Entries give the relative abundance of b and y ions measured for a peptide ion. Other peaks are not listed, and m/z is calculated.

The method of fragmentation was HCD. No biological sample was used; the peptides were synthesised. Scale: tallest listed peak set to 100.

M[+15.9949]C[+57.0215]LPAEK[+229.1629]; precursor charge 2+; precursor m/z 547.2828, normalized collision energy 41
308.0733 | 55 b2
337.2077 | 9 y4 2+
376.2757 | 30 y1
421.1574 | 19 b3
505.3183 | 22 y2
576.3555 | 21 y3
673.4082 | 100 y4
786.4922 | 7 y5
946.5229 | 2 y6

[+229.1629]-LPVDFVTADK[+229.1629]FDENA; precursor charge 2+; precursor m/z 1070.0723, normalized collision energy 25
343.2543 | 100 b1
440.3070 | 2 b2
539.3754 | 6 b3
654.4024 | 55 b4
772.9581 | 5 b10 2+
801.4708 | 7 b5
846.4922 | 9 b11 2+
898.9489 | 27 y14 2+
900.5392 | 11 b6
904.0057 | 62 b12 2+
952.4937 | 26 y6
968.5270 | 22 b13 2+
1001.5869 | 3 b7
1025.5485 | 16 b14 2+
1067.5206 | 9 y7
1072.6240 | 4 b8
1138.5577 | 5 y8
1187.6510 | 20 b9
1239.6055 | 13 y9
1338.6738 | 4 y10
1485.7423 | 25 y11
1600.7693 | 2 y12
1796.8904 | 18 y14

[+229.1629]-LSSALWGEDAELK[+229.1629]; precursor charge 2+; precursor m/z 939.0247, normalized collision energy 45
343.2543 | 66 b1
376.2757 | 54 y1
430.2863 | 59 b2
517.3184 | 100 b3
588.3555 | 92 b4
618.4024 | 7 y3
689.4395 | 15 y4
701.4395 | 35 b5
804.4664 | 3 y5
887.5188 | 3 b6
944.5403 | 4 b7
990.5305 | 4 y7
1073.5829 | 1 b8
1176.6099 | 1 y8
1188.6099 | 5 b9

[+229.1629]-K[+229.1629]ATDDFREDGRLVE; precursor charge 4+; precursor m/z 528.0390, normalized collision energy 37
148.0604 | 6 y1
247.1288 | 2 y2
294.2177 | 3 b1 2+
380.2601 | 2 b3 2+
431.5836 | 1 b7 3+
437.7736 | 15 b4 2+
487.2567 | 4 y8 2+
495.2870 | 100 b5 2+
512.9401 | 6 b9 3+
531.9473 | 2 b10 3+
560.7909 | 84 y9 2+
568.8212 | 2 b6 2+
573.3355 | 12 y5
618.3044 | 5 y10 2+
688.3624 | 4 y6
761.8602 | 1 y13 2+
817.4050 | 5 y7

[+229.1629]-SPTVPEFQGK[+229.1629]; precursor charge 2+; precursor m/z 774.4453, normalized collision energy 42
317.2022 | 100 b1
376.2757 | 23 y1
414.2550 | 3 b2
433.2972 | 54 y2
467.7634 | 3 y6 2+
515.3027 | 69 b3
561.3558 | 24 y3
614.3711 | 32 b4
708.4242 | 27 y4
837.4668 | 6 y5
840.4664 | 6 b6
934.5195 | 67 y6
987.5349 | 1 b7
1033.5880 | 4 y7
1134.6356 | 1 y8
1231.6884 | 6 y9

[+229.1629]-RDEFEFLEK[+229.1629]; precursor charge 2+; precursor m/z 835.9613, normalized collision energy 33
376.2757 | 100 y1
386.2713 | 36 b1
501.2982 | 54 b2
505.3183 | 30 y2
583.8058 | 5 b7 2+
618.4024 | 27 y3
630.3409 | 23 b3
765.4708 | 51 y4
894.5134 | 18 y5
906.4518 | 47 b5
1041.5818 | 30 y6
1053.5203 | 9 b6
1166.6044 | 8 b7
1170.6244 | 31 y7
1285.6514 | 43 y8
1295.6470 | 57 b8

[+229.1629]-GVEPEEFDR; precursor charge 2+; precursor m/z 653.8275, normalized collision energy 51
175.1190 | 100 y1
287.1917 | 68 b1
290.1459 | 7 y2
386.2601 | 49 b2
437.2143 | 12 y3
515.3027 | 71 b3
566.2569 | 7 y4
612.3555 | 7 b4
695.2995 | 1 y5
741.3980 | 10 b5
792.3522 | 8 y6
870.4406 | 1 b6

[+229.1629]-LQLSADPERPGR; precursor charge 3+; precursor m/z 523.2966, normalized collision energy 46
165.1002 | 1 y3 2+
175.1190 | 26 y1
232.1404 | 3 y2
243.1508 | 21 y4 2+
307.6721 | 4 y5 2+
329.1932 | 53 y3
343.2543 | 40 b1
356.1985 | 100 y6 2+
471.3128 | 61 b2
485.2943 | 3 y4
584.3969 | 17 b3
614.3369 | 2 y5
671.4290 | 13 b4
711.3896 | 10 y6
742.4661 | 3 b5
857.4930 | 13 b6

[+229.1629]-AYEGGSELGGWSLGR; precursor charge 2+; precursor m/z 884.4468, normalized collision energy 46
175.1190 | 33 y1
232.1404 | 10 y2
301.2073 | 100 b1
345.2245 | 7 y3
432.2565 | 8 y4
464.2707 | 21 b2
593.3132 | 19 b3
618.3358 | 3 y5
650.3347 | 9 b4
675.3573 | 3 y6
707.3562 | 13 b5
732.3787 | 5 y7
794.3882 | 14 b6
845.4628 | 7 y8
923.4308 | 19 b7
974.5054 | 1 y9
1036.5149 | 3 b8
1093.5364 | 4 b9
1150.5577 | 3 b10
1175.5803 | 5 y12
1304.6229 | 2 y13

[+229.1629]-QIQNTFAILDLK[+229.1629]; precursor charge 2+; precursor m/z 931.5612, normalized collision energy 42
358.2288 | 100 b1
376.2757 | 36 y1
471.3128 | 28 b2
489.3598 | 56 y2
599.3714 | 19 b3
604.3867 | 11 y3
713.4144 | 13 b4
717.4708 | 9 y4
814.4620 | 10 b5
830.5549 | 4 y5
901.5920 | 3 y6
961.5305 | 7 b6
1032.5675 | 8 b7
1048.6604 | 2 y7
1145.6516 | 3 b8
1149.7081 | 1 y8
1263.7510 | 1 y9
1373.7626 | 2 b10

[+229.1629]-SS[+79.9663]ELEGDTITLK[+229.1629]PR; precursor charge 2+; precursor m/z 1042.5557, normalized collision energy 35
175.1190 | 38 y1
272.1717 | 61 y2
317.2022 | 63 b1
484.2006 | 12 b2
529.3502 | 16 y7 2+
613.2432 | 10 b3
629.4296 | 29 y3
726.3273 | 15 b4
742.5137 | 13 y4
843.5613 | 28 y5
855.3699 | 15 b5
1027.4182 | 26 b7
1057.6931 | 100 y7
1229.7415 | 60 y9
1358.7841 | 35 y10
1471.8682 | 31 y11
1600.9108 | 17 y12

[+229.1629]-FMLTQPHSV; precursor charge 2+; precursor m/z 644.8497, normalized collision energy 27
342.1772 | 9 y3
377.2386 | 3 b1
439.2299 | 62 y4
508.2791 | 3 b2
542.7942 | 100 b7 2+
586.3102 | 94 b8 2+
621.3632 | 12 b3
722.4108 | 12 b4
850.4694 | 94 b5